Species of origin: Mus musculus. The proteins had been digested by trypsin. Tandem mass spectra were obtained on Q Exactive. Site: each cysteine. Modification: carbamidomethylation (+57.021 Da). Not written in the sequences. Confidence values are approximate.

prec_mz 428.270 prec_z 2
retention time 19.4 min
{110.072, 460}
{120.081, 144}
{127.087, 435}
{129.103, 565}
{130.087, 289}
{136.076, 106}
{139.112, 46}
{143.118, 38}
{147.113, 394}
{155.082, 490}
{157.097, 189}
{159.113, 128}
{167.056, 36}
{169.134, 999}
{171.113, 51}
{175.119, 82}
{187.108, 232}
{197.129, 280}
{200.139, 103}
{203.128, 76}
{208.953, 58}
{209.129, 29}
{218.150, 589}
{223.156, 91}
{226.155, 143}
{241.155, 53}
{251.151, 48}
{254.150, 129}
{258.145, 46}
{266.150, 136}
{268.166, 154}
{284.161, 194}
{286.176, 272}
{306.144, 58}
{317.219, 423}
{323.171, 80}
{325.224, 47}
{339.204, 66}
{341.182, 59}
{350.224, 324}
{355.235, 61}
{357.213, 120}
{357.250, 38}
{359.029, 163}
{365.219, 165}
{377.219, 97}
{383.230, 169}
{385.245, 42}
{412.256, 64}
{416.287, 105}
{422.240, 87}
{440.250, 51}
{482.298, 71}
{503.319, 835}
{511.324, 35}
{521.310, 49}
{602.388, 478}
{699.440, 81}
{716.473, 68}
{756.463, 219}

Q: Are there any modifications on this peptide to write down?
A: No.

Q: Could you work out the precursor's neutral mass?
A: 854.525 Da, the result of (m/z minus 1.00728) times 2.

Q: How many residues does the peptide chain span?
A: Residue count: 9.

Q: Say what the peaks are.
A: 147.113 (y1 +K) | 218.150 (y2 +A) | 317.219 (y3 +V) | 416.287 (y4 +V) | 503.319 (y5 +S) | 602.388 (y6 +V) | 699.440 (y7 +P) | 350.224 (y7²⁺) | 756.463 (y8 +G) | 157.097 (b2 +VG) | 254.150 (b3 +P) | 440.250 (b5 +VS) | 130.087 (y1-NH3) | 200.139 (y2-H2O) | 422.240 (b5-H2O) | 521.310 (b6-H2O) | 129.103 (a2) | 226.155 (a3) | 412.256 (a5) | 127.087 (int. GP-CO) | 143.118 (int. VA-CO) | 155.082 (int. GP) | 159.113 (int. VS-CO) | 169.134 (int. PV-CO) | 171.113 (int. VA) | 187.108 (int. VS) | 197.129 (int. PV) | 266.150 (int. PVS-H2O) | 268.166 (int. VSV-H2O) | 284.161 (int. PVS) | 286.176 (int. VSV) | 341.182 (int. GPVS) | 357.213 (int. SVVA) | 383.230 (int. PVSV) | 385.245 (int. VSVV) | 482.298 (int. PVSVV)

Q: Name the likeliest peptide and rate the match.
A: VGPVSVVAK
Reliability: 0.99

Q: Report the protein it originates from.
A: Tenascin XB (Tnxb, A0A5F8MPH8), residues 1561 to 1569; it is shared, with other genes numbering 1.

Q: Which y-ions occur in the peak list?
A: y1, y2, y3, y4, y5, y6, y7 and y8.